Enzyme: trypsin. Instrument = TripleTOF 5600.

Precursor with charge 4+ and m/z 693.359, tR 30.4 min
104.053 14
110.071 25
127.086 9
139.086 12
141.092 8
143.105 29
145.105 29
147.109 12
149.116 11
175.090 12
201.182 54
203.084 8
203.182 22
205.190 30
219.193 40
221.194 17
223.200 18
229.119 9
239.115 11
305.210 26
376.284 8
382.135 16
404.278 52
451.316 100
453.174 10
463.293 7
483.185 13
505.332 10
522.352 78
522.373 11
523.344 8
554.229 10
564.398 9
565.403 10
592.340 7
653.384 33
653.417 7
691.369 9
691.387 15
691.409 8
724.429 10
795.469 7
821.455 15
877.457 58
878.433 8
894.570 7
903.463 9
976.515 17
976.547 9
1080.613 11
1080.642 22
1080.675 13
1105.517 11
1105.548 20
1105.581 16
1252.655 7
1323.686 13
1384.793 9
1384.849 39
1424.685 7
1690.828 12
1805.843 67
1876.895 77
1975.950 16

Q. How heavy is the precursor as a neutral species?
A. 2769.407 Da = 4 × (m/z − 1.00728).

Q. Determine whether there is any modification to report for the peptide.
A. Affirmative: an iTRAQ 8-plex tag on the N-terminus and an iTRAQ 8-plex tag on K21.

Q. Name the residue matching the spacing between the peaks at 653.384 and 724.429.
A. A difference of 71.045 is observed; it matches alanine (A), residue mass 71.037.

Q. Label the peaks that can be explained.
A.
451.316	y1+
522.352	y2+
653.384	y3+
724.429	y4+
795.469	y5+
1080.613	y8+
404.278	b1+
505.332	b2+
691.387	b4+
877.457	b6+
976.515	b7+
1105.581	b8+
1252.655	b9+
1323.686	b10+
1690.828	b13+
1805.843	b14+
1876.895	b15+
1975.950	b16+
376.284	a1+
175.090	int AM-CO
203.084	int AM
229.119	int VE
239.115	int TH
382.135	int HED
453.174	int HEDA
483.185	int THED
104.053	immonium M
110.071	immonium H
305.210	cleaved tag

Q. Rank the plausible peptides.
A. [iTRAQ8plex]-VTGEADVEFATHEDAVAAMAK[iTRAQ8plex] 99%

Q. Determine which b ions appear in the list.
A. b1, b2, b4, b6, b7, b8, b9, b10, b13, b14, b15 and b16.

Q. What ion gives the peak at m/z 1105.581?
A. m/z 1105.581 represents b8+, namely the first 8 residues (VTGEADVE), charge 1+.

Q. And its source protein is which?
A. RRM domain-containing protein (HNRNPH2, A0ABI7YA06), residues 327 to 347.

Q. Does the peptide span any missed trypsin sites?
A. No.